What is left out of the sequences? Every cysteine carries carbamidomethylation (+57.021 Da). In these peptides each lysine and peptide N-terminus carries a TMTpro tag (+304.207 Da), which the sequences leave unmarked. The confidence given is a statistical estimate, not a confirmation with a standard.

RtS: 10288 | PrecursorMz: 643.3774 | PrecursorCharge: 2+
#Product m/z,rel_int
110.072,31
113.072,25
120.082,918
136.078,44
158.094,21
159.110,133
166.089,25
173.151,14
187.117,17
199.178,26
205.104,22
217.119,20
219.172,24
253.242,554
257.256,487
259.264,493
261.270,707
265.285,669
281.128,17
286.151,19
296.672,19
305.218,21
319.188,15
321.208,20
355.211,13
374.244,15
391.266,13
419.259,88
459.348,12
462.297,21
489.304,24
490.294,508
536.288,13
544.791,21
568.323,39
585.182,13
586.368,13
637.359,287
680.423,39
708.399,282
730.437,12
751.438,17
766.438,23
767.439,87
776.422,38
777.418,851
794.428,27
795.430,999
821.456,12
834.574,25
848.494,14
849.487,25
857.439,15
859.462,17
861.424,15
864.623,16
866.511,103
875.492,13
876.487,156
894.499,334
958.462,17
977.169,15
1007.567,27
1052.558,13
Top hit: NAFASVILF, probability 0.99
Modifications: only the fixed ones
Precursor error: -0.0 ppm
Cleavages seen: 8 of 8
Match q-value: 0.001
Precursor neutral mass: 1284.740 Da
Peptide ends: one end was not made by the enzyme
Order not shown by the fragments: none
Fragment matches: 120.082 -> imm(F), 166.089 -> y(1), 374.244 -> y(3)-H2O, 391.266 -> a(1), 419.259 -> b(1), 462.297 -> a(2), 490.294 -> b(2), 637.359 -> b(3), 708.399 -> b(4), 767.439 -> a(5), 777.418 -> b(5)-H2O, 795.430 -> b(5), 849.487 -> y(8)-H2O, 876.487 -> b(6)-H2O, 894.499 -> b(6), 1007.567 -> b(7)

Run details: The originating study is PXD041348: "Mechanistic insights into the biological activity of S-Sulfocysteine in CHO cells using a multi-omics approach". Material from Cricetulus griseus was analysed. Experimental condition: run type: fraction series; strain: CHO-K1 GS; material: cells; extract: tryptic peptides, high pH reversed-phase fraction; fraction: fraction 1. Enzyme: trypsin. Instrument: timsTOF Pro.